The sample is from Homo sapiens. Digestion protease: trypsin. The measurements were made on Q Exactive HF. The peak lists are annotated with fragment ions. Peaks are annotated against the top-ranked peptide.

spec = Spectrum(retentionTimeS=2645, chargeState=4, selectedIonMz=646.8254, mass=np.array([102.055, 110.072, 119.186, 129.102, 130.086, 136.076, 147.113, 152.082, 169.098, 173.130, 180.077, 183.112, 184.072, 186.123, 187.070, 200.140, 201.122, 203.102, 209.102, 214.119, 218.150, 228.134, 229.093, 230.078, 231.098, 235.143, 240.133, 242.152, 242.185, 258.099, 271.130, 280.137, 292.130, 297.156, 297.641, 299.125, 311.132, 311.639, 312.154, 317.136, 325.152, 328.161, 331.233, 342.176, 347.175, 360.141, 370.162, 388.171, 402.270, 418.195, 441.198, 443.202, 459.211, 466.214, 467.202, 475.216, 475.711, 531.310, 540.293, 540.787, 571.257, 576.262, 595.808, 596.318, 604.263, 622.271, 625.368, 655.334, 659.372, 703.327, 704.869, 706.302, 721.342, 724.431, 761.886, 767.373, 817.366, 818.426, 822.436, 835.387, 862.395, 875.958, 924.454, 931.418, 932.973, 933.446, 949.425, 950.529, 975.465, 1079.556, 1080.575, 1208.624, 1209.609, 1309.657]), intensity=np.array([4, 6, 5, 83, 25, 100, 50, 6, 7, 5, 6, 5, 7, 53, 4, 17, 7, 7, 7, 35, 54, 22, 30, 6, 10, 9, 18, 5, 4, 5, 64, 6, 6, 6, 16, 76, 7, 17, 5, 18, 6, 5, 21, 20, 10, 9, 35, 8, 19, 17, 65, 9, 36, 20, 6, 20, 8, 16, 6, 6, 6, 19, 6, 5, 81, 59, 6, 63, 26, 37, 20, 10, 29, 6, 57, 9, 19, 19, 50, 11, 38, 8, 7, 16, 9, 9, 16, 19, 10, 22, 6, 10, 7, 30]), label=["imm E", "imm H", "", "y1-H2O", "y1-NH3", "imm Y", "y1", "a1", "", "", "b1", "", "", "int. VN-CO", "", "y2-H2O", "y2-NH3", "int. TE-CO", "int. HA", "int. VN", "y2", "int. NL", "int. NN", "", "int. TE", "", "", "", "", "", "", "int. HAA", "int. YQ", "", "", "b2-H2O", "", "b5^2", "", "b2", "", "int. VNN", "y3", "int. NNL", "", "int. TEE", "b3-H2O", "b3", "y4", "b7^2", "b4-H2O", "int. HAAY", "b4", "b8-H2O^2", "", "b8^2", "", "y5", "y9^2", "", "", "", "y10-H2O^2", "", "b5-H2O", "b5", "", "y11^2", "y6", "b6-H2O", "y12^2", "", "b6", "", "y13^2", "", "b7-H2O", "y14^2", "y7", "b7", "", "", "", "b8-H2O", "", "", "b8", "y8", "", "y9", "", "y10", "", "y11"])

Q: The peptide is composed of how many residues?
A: It has 22 residues.

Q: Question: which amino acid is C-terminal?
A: Lysine, i.e. K.

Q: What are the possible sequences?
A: [Acetyl]-HHAAYVNNLNVTEEKYQEALAK
How sure: 0.90
Runners-up: none

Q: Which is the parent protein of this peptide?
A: Superoxide dismutase [Mn], mitochondrial (SOD2, P04179), residues 54 to 75.

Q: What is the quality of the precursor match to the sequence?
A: The calculated m/z is 646.8252, so the error is +0.3 ppm.

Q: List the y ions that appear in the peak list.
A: y1, y2, y3, y4, y5, y6, y7, y8, y9, y10, y11, y12, y13 and y14.